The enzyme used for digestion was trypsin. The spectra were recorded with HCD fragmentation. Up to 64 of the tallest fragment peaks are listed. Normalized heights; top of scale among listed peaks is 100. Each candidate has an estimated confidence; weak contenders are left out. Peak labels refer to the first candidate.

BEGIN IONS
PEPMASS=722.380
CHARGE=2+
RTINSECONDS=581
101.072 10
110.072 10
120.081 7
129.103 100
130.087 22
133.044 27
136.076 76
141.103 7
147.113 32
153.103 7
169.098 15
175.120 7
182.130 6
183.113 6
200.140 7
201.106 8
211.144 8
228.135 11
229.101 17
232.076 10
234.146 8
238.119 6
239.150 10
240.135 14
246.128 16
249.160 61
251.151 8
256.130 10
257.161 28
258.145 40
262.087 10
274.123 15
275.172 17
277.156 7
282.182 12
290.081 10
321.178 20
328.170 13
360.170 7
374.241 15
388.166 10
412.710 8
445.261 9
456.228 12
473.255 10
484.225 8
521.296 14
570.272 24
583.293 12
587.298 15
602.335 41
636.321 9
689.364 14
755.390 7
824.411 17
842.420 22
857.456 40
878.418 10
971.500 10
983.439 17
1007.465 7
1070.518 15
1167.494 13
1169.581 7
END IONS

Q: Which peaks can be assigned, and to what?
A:
| m/z | ion |
|---|---|
| 101.07 | Imm-Q |
| 129.10 | y1-18 |
| 130.09 | y1-17 |
| 133.04 | Imm-C(cam) |
| 147.11 | y1 |
| 182.13 | b2-18 |
| 183.11 | b2-17 |
| 200.14 | b2 |
| 238.12 | int PAS-18 |
| 256.13 | int PAS |
| 257.16 | y2-18 |
| 258.15 | y2-17 |
| 275.17 | y2 |
| 328.17 | int PMV |
| 360.17 | b3 |
| 374.24 | y3 |
| 388.17 | int C[Carbamidomethyl]LN |
| 412.71 | b8-18^2 |
| 445.26 | a4 |
| 456.23 | b4-17 |
| 473.26 | b4 |
| 484.23 | int PASPM |
| 570.27 | b5-17 |
| 583.29 | int PASPMV |
| 587.30 | b5 |
| 602.34 | y5 |
| 689.36 | y6 |
| 755.39 | b7 |
| 824.41 | b8-18 |
| 842.42 | b8 |
| 857.46 | y8 |
| 971.50 | y9 |
| 1070.52 | b10 |
| 1169.58 | b11 |

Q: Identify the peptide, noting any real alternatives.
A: KAC[Carbamidomethyl]LNPASPMVQK (prob. 90%)

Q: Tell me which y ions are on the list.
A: y1, y2, y3, y5, y6, y8 and y9.

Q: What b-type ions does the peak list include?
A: b2, b3, b4, b5, b7, b8, b10 and b11.

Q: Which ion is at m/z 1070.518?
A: Identity of m/z 1070.518: b10 - the first 10 residues (KACLNPASPM), charge 1+.

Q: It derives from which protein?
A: C-X-C motif chemokine 3 (CXCL3, P19876), residues 83 to 95.